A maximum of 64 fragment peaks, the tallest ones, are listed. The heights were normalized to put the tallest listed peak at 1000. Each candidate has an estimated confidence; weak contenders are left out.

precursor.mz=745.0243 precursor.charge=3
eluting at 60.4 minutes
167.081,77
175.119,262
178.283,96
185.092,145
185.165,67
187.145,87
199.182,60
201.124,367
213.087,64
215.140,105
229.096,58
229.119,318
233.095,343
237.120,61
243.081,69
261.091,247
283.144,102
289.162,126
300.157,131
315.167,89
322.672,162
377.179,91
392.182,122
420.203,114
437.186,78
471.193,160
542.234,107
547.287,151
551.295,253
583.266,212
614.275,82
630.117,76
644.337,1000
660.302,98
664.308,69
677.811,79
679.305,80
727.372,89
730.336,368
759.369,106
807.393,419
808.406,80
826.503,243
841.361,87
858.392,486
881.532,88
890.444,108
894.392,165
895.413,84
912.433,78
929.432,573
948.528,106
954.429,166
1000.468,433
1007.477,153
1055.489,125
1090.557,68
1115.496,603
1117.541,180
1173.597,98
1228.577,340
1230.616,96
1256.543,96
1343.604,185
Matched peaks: y1 (175.119) | a2 (201.124) | b2 (229.119) | y4-NH3^2 (237.120) | int(NTV) (315.167) | y6^2 (322.672) | y3 (377.179) | b3 (392.182) | y5 (547.287) | y6 (644.337) | b6-H2O (660.302) | b7-H2O (759.369) | y7 (807.393) | b8 (890.444) | y18-H2O^2 (912.433) | y8 (954.429) | y9 (1055.489) | y12 (1256.543) | y13 (1343.604)
Putative IDs:
1) DLYANTVLSGGSTM(ox)YPGISDR (prob. 99%)
PTMs: oxidation on M14
Precursor error: +6.4 ppm
Matched intensity: 35%
Bond coverage: 11 of 20
Precursor neutral mass: 2232.051 Da
Order not shown by the fragments: D1-L2, A4-L8, G10-S12, G17-I18, S19-D20

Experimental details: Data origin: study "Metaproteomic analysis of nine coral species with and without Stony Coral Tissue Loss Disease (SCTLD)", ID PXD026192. Digestion: trypsin. Spectrometer: Orbitrap Fusion Lumos.